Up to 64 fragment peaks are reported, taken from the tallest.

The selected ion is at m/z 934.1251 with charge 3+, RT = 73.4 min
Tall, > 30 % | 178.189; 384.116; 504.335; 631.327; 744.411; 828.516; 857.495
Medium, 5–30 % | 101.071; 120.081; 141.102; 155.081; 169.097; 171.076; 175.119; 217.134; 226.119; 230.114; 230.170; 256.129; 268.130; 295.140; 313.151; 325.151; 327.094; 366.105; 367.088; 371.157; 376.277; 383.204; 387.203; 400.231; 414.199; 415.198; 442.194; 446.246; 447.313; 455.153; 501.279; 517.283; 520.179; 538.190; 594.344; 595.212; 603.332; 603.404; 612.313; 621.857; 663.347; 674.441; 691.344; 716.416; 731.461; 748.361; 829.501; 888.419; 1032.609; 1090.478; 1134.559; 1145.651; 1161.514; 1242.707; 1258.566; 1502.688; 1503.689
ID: [+229.1629]-SEANLIPSQEPFPASDNSGETPQR
Chance of being right: 99%
Modified residues: a TMT 6/10/11-plex tag on the N-terminus | Molecular formula: C116[13C]4H187N32[15N]O44 | Calculated monoisotopic mass: 2799.3514 Da | Precursor error: +0.7 ppm | Bonds covered: 13 of 23 | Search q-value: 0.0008 | Species: Homo sapiens
Matched peaks: 175.12 y1 | 400.23 y3 | 501.28 y4 | 888.42 y8 | 1090.48 y10 | 1161.51 y11 | 1258.57 y12 | 1502.69 y14 | 446.25 b2 | 517.28 b3 | 631.33 b4 | 744.41 b5 | 857.50 b6 | 383.20 y3-NH3 | 612.31 y5-H2O | 603.33 a4 | 716.42 a5 | 829.50 a6 | 256.13 internal-PAS | 295.14 internal-PSQ-H2O | 313.15 internal-PSQ | 371.16 internal-PASD | 442.19 internal-PSQE | 101.07 immonium Q | 120.08 immonium F | 230.17 intact tag | 1503.69 y14 13C

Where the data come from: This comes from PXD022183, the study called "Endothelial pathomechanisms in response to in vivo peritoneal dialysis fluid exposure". The sample was sourced from Homo sapiens. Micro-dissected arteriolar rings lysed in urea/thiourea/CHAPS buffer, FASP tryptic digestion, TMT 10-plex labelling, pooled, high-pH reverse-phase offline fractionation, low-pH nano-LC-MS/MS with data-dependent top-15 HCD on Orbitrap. Proteolysis was carried out with trypsin. Acquisition details: instrument Q Exactive, fragmentation HCD.